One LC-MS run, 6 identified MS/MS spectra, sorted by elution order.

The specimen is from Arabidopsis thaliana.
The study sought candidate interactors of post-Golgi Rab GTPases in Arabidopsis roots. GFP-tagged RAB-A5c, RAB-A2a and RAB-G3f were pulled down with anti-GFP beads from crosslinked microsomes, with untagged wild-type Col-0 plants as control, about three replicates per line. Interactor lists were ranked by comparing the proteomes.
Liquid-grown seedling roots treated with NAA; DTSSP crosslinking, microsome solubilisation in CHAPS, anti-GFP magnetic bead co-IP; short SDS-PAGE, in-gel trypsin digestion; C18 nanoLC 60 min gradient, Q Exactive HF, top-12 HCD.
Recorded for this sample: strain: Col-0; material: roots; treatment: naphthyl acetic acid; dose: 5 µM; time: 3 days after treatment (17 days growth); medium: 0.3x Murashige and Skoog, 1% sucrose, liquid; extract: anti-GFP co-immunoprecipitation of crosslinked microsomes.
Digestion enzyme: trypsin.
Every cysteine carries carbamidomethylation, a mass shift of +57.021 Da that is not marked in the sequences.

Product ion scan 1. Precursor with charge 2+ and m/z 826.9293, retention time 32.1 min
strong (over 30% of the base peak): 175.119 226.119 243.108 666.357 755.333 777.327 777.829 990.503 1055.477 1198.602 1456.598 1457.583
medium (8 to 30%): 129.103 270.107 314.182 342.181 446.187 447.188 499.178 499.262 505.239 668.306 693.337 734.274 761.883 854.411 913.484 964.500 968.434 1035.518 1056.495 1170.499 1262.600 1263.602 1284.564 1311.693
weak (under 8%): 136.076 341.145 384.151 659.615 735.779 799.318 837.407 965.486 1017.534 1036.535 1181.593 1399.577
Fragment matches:
- 499.262: y4
- 693.337: y6
- 964.500: y9
- 1035.518: y10
- 1198.602: y11
- 1311.693: y12
- 243.108: b3
- 342.181: b4
- 1017.534: b11
- 129.103: y1-H2O
- 1181.593: y11-NH3
- 314.182: a4
- 136.076: Imm-Y
Rank 1: GGQVIYAGTLGHHSQK, probability 99%
Further peaks fit a co-eluting peptide: VPGDNDSNVSYSQDR [z=2] - y1 175.119, y4 505.239, y6 755.333, b8 799.318, y9 1055.477, y10 1170.499, y12 1399.577, y13 1456.598

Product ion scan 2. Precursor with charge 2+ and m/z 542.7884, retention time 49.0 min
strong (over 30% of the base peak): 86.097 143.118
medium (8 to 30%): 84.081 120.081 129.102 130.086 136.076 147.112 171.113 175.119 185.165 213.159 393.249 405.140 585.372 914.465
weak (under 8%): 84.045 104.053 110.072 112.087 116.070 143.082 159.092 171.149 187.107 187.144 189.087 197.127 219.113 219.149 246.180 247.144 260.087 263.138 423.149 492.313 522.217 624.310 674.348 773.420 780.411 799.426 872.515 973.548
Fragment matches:
- 147.112: y1
- 246.180: y2
- 393.249: y3
- 492.313: y4
- 799.426: y7
- 914.465: y8
- 171.113: b2
- 129.102: y1-H2O
- 130.086: y1-NH3
- 143.118: a2
- 219.149: internal VF-CO
- 247.144: internal VF
- 260.087: internal DGS
- 263.138: internal YV
- 423.149: internal DGSY
- 84.081: Imm-K-NH3
- 120.081: Imm-F
- 136.076: Imm-Y
Rank 1: AVDGSYVFVK, probability 99%

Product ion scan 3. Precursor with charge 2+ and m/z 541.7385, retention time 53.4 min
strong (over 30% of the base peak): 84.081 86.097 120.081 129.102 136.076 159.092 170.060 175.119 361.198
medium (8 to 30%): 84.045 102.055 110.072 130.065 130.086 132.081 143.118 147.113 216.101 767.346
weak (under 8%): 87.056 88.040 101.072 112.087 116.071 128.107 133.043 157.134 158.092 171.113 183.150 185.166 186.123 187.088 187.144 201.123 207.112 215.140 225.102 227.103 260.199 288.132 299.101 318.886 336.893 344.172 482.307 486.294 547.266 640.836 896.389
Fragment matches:
- 175.119: y1
- 361.198: y2
- 547.266: y4
- 767.346: y6
- 896.389: y7
- 158.092: y1-NH3
- 344.172: y2-NH3
- 288.132: a2
- 84.045: Imm-E-H2O
- 88.040: Imm-D
- 102.055: Imm-E
- 112.087: Imm-R-NH3
- 136.076: Imm-Y
- 159.092: Imm-W
Rank 1: WEGYADWR, probability 98%

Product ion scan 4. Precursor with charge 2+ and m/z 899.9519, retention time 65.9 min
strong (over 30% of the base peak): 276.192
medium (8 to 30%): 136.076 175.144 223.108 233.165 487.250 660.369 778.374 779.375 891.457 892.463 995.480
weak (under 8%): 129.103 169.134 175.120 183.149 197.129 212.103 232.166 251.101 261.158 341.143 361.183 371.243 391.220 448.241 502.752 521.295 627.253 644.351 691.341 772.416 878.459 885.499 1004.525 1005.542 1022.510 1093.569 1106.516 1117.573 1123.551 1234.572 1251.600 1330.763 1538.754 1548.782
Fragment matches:
- 175.120: y1
- 361.183: y3
- 660.369: y6
- 995.480: y9
- 1123.551: y10
- 1251.600: y11
- 1538.754: y14
- 261.158: b2
- 1106.516: y10-NH3
- 1234.572: y11-NH3
- 233.165: a2
- 136.076: Imm-Y
Rank 1: FISSIQQGYDTVVGER, probability 90%

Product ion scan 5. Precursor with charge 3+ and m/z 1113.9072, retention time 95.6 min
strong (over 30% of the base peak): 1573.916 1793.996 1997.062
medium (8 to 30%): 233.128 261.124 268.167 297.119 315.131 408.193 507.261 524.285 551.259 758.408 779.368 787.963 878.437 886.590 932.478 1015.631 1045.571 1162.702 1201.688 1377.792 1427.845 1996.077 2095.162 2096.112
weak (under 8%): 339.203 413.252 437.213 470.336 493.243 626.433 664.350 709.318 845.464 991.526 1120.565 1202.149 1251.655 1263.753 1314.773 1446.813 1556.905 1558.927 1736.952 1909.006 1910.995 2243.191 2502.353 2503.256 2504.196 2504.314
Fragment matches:
- 470.336: y4
- 626.433: y5
- 886.590: y7
- 1015.631: y8
- 1162.702: y9
- 1263.753: y10
- 1377.792: y11
- 1573.916: y13
- 1736.952: y14
- 1793.996: y15
- 1909.006: y16
- 1996.077: y17
- 2095.162: y18
- 2502.353: y21
- 1251.655: y21(2+)
- 315.131: b3
- 1556.905: y13-NH3
- 297.119: b3-H2O
- 493.243: b5-H2O
- 233.128: internal PY-CO
- 261.124: internal PY
- 268.167: internal PVA
- 339.203: internal PVAA
- 408.193: internal PYF
- 507.261: internal PYFV
- 524.285: internal PVAAGQ
- 709.318: internal PYFVSD
Rank 1: EGQPVAAGQPYFVSDGYPVNTFEFLRPLLK, probability 99%

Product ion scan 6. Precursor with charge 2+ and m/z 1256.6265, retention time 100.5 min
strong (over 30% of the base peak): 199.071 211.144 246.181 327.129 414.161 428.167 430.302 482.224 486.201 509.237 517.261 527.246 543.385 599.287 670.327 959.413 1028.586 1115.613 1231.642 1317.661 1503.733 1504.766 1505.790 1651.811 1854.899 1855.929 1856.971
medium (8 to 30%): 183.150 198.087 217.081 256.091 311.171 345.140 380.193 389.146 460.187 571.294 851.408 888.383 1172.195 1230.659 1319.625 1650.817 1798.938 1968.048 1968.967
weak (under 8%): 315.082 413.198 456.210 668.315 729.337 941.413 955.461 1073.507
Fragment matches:
- 246.181: y2
- 430.302: y4
- 543.385: y5
- 1028.586: y9
- 1115.613: y10
- 1317.661: y12
- 1650.817: y14
- 1854.899: y16
- 345.140: b4
- 198.087: b3-H2O
- 327.129: b4-H2O
- 414.161: b5-H2O
- 527.246: b6-H2O
- 389.146: internal WSD
- 460.187: internal CDLA
- 486.201: internal PLCD
- 599.287: internal PLCDL
Rank 1: AGSESILGFFWSDSPLCDLAIVK, probability 99%